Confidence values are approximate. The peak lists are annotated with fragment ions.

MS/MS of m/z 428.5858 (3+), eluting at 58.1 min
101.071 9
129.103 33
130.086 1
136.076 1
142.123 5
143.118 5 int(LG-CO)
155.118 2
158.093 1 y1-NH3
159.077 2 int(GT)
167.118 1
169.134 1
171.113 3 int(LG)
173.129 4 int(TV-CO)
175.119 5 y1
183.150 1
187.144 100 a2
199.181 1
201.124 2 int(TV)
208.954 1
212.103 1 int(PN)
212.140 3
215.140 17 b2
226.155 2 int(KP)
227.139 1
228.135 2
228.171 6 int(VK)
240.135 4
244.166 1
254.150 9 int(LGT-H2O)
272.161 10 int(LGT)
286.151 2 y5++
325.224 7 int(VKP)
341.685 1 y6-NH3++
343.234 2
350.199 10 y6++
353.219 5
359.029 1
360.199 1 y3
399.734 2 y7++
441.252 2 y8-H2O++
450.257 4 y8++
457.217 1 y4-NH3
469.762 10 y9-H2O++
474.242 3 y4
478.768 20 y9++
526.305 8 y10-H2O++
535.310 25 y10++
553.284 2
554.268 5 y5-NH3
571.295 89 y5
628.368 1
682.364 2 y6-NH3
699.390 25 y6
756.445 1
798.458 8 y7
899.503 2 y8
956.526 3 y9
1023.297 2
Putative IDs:
* TILGTVKPNANR - very high, 99%
Theoretical neutral mass: 1282.7357 Da
Mass error: -0.1 ppm
Protein match: Galectin-3 (LGALS3, P17931)
Position in protein: 133-144
Taxon: Homo sapiens
Residues the ladder does not order: T1-I2, A10-N11

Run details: The sample comes from Homo sapiens. Sample details: material: stimulated saliva; extract: LysC and trypsin digest; method: nano-LC C18 reversed phase, Q Exactive HF, top12 DDA HCD. Fragmented using HCD.